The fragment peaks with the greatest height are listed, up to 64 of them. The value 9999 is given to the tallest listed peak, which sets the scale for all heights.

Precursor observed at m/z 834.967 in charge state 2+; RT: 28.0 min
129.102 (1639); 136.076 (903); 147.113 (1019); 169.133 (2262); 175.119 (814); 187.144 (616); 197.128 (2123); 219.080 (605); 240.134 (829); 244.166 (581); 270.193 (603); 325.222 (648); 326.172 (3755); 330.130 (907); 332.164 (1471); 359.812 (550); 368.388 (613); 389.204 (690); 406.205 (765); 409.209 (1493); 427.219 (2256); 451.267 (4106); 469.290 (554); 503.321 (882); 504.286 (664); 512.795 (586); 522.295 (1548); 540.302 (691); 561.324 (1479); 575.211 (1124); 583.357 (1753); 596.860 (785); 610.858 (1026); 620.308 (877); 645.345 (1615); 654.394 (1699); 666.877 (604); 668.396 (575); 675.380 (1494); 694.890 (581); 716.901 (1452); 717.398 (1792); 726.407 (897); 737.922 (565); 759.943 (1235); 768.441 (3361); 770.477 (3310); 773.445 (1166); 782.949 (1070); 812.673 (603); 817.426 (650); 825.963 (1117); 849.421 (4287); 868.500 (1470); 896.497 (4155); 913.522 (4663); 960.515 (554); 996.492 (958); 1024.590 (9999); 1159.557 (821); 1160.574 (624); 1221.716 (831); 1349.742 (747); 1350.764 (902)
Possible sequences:
1. LREALANQKPVETIS: confident, 99%
Chemical formula: C72H125N21O24
Calculated monoisotopic mass: 1667.9206 Da
Matched intensity: 46%
Backbone bonds with an ion: 9 of 14
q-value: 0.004
Neutral mass: 1667.919 Da
Ion assignments: b9 at 1024.590, b8 at 896.497, internal PVE at 326.172, b7 at 768.441, internal PVET at 427.219, b13-NH3++ at 717.398, b5 at 583.357, b6 at 654.394, y6 at 645.345, b12++ at 675.380, b10++ at 561.324, a8 at 868.500, b13-H2O++ at 716.901, y7 at 773.445, prec-H2O++ at 825.963, b11++ at 610.858, b12 at 1349.742, internal PVETI at 540.302, b9-NH3++ at 504.286, internal KPV at 325.222, b12-NH3++ at 666.877, b2 at 270.193, b9++ at 512.795

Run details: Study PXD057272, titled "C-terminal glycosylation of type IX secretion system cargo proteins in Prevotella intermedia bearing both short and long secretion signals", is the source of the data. The sample analysed here came from Prevotella intermedia ATCC 25611 = DSM 20706. Conditions of this sample: strain: ATCC 25611; medium: brain-heart infusion and tryptic soy broth with hemin, vitamin K and cysteine; time: 24 h growth. Proteins were digested with trypsin. Acquisition was done on Orbitrap Fusion Lumos.